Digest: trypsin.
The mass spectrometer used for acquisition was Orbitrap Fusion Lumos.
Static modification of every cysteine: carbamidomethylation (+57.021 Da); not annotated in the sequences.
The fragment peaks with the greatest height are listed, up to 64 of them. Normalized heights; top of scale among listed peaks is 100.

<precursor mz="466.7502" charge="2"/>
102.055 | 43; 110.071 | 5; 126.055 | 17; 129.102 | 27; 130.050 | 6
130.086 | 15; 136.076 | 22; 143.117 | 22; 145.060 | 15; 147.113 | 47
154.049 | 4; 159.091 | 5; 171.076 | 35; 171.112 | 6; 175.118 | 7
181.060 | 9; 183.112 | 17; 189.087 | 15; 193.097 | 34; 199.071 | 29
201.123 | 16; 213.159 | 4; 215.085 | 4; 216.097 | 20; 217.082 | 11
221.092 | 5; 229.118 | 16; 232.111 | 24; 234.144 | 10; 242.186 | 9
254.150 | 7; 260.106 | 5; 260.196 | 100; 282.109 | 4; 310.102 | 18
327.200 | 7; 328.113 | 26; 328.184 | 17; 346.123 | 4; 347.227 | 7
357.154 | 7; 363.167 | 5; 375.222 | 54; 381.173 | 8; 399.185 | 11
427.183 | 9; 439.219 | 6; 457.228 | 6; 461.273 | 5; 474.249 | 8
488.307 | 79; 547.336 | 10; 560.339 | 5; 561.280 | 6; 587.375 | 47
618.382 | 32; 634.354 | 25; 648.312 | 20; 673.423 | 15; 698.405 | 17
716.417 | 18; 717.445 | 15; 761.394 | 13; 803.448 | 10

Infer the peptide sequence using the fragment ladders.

From precursor m/z 466.7502 and charge 2+, the neutral mass comes to 931.486 Da.

y ions, from the C-terminus, starting at water plus a proton (19.018):
y1 147.113: +128.095 = K
y2 260.196: +113.083 = L/I
y3 375.222: +115.026 = D
y4 488.307: +113.085 = L/I
y5 587.375: +99.068 = V
y6 716.417: +129.042 = E
y7 803.448: +87.031 = S
The whole peptide (MH+) lies 129.05 above the last y ion, matching E

b series, N-terminal residue first, counted from a proton (1.007):
b2 217.082: +216.075 = perhaps D + T, or E + S (order unknown)
b3 346.123: +129.041 = E

For the matched peptide, ESEVLDLK, the calculated mass is 931.486 Da. Telling L from I takes more than these masses.

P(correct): 0.99
What each peak is: y_1 (147.113); y_2 (260.196); y_3 (375.222); y_4 (488.307); y_5 (587.375); y_6 (716.417); y_7 (803.448); b_2 (217.082); b_3 (346.123); y_1-H2O (129.102); y_1-NH3 (130.086); y_2-H2O (242.186); y_6-H2O (698.405); b_2-H2O (199.071); b_3-H2O (328.113); b_4-H2O (427.183); a_1 (102.055); a_2 (189.087); int EV-CO (201.123); int VL (213.159); int EV (229.118); int VLD (328.184); int EVLD (457.228)